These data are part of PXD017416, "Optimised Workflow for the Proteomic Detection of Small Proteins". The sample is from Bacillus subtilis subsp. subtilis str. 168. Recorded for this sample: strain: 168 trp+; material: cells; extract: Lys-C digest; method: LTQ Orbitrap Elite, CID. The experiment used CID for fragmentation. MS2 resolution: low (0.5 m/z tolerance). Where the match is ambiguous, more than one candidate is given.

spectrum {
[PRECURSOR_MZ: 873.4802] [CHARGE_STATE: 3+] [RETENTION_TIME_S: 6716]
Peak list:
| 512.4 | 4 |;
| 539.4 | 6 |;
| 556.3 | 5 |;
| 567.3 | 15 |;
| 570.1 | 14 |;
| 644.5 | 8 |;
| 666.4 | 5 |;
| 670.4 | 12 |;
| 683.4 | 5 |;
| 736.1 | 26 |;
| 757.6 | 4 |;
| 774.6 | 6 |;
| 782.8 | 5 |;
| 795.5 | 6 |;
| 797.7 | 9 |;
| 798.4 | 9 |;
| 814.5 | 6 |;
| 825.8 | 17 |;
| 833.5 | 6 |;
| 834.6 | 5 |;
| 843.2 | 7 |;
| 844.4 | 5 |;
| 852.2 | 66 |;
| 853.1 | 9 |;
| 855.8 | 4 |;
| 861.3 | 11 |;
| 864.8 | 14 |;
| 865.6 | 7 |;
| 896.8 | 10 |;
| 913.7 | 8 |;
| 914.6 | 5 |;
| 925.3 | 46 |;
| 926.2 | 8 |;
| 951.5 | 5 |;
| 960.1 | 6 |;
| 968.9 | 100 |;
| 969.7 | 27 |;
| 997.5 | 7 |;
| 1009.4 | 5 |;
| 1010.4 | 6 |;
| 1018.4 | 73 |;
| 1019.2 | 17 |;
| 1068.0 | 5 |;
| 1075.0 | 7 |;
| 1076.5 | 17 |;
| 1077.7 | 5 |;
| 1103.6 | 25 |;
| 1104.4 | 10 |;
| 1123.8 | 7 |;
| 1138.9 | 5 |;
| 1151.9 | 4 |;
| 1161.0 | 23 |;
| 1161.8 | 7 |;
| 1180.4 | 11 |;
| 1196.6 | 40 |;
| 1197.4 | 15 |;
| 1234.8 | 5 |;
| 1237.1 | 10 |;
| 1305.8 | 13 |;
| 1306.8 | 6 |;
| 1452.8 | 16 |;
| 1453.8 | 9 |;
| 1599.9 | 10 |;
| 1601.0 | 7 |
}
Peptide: [Carbamidomethyl]-GLADGLVSGAAHSTADTVRPALQIIK - 35%
Measured neutral mass: 2617.419 Da
Marked peaks:
* 556.3 = a6
* 570.1 = y10^2
* 736.1 = y22^3
* 825.8 = y15^2
* 852.2 = y16-18^2
* 861.3 = y16^2
* 896.8 = y17^2
* 925.3 = y18^2
* 951.5 = b11-18
* 968.9 = y19^2
* 1018.4 = y20^2
* 1103.6 = y22^2
* 1123.8 = b23^2
* 1138.9 = y10
* 1161.0 = y23^2
* 1180.4 = b24^2
* 1196.6 = y24^2
* 1237.1 = b25^2